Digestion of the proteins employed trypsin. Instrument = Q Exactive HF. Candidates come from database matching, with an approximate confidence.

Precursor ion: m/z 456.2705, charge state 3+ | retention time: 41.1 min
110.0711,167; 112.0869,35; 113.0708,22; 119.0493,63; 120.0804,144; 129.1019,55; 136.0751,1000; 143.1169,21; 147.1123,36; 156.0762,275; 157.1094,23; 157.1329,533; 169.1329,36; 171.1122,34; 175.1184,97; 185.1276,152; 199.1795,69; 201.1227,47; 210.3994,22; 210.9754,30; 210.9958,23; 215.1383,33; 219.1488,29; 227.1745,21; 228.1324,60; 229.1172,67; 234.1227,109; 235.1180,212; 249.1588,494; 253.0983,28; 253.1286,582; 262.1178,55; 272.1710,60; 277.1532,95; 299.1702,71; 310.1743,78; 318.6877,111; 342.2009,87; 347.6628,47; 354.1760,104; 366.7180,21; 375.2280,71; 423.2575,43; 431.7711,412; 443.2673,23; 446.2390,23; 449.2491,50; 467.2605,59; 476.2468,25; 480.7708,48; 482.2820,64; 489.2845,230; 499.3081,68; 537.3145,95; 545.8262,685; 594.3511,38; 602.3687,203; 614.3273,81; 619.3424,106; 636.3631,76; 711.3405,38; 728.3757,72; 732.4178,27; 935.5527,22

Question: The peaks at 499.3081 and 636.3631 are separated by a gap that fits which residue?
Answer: Delta = 137.0550; match: histidine (H) (residue mass 137.0589).

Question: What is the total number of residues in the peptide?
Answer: 11 residues in total.

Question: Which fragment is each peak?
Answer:
y1	175.1184
y2	272.1710
y4	499.3081
y5	636.3631
y5^2	318.6877
y6^2	375.2280
y7^2	431.7711
y8^2	489.2845
y9^2	545.8262
y10^2	602.3687
b2	277.1532
y1-18	157.1094
y4-17	482.2820
y5-17	619.3424
y5-17^2	310.1743
y6-17	732.4178
y6-17^2	366.7180
y7-17^2	423.2575
y8-17^2	480.7708
y9-17^2	537.3145
a2	249.1588
LL-28 internal	199.1795
LD-28 internal	201.1227
LL internal	227.1745
LD internal	229.1172
LLD internal	342.2009
immonium H	110.0711
immonium R-17	112.0869
immonium Y	136.0751

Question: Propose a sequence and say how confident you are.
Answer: YLLDLLHARPR
Match probability: 0.99

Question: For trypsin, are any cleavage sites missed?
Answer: Missed cleavages: none.

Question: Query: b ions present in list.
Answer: b2.

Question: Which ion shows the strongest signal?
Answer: The identity of the m/z 136.0751 peak is immonium Y: the immonium ion of tyrosine.